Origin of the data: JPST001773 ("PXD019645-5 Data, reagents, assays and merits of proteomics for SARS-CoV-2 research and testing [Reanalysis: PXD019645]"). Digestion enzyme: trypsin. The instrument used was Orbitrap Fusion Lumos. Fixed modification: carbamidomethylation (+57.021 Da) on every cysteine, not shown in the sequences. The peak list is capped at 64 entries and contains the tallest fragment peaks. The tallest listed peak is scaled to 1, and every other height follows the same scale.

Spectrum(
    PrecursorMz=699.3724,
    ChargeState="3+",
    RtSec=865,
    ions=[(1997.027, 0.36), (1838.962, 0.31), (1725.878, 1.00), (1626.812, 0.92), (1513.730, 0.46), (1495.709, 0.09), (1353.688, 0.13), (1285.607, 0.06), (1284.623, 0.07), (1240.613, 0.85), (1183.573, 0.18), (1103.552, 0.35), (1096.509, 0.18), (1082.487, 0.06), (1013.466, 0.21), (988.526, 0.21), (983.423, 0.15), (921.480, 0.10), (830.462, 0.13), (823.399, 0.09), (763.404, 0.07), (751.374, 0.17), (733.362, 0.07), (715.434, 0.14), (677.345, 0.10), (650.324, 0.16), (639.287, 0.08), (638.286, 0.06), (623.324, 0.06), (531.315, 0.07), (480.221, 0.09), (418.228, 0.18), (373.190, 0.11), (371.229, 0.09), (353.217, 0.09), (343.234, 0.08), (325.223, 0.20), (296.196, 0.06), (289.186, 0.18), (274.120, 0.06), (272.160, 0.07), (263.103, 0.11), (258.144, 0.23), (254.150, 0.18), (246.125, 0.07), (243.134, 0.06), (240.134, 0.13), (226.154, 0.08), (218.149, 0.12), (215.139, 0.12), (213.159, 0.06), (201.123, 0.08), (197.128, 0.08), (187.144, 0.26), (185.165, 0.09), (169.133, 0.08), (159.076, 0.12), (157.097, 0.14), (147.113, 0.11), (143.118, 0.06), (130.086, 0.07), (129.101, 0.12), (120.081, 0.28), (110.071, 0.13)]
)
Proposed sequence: VGTLVLCLHDSADALLEAAK, probability 0.99
PTMs: only the fixed ones; Chemical formula: C91H154N24O30S; Precursor mass error: -1.4 ppm; Share of listed intensity explained: 73%; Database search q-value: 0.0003
Marked peaks:
1725.88,y16
1626.81,y15
1240.61,y12
1513.73,y14
1997.03,y19
1103.55,y11
1838.96,y17
187.14,TL-CO internal
258.14,b3
988.53,y10
418.23,y4
289.19,y3
157.10,b2
715.43,y7
240.13,b3-H2O
110.07,imm(H)
830.46,y8
1353.69,y13
218.15,y2
215.14,TL internal
129.10,a2
159.08,GT internal
147.11,y1
373.19,VLC internal
677.35,y13^2
353.22,b4-H2O
185.17,LV-CO internal
1495.71,y14-H2O
371.23,b4
343.23,a4
201.12,y2-NH3
197.13,TL-H2O internal
531.32,y5
130.09,y1-NH3
272.16,y3-NH3
246.13,LC-CO internal
213.16,LV internal
243.13,LE internal
274.12,LC internal